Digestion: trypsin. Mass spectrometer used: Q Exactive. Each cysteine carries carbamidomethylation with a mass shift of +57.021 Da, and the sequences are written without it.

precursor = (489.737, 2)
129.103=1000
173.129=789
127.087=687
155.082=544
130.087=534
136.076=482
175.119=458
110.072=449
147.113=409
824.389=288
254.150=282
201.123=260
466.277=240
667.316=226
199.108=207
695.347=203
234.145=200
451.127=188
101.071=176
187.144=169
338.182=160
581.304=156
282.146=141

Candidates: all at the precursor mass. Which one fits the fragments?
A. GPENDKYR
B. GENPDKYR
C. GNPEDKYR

It's A: GPENDKYR. For the b and y ions, the match counts are 7 for A, 4 for B and 4 for C.

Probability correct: 99%
Annotation: [(127.09, "a2"), (136.08, "imm Y"), (155.08, "b2"), (175.12, "y1"), (338.18, "y2"), (466.28, "y3"), (581.30, "y4"), (695.35, "y5"), (824.39, "y6")]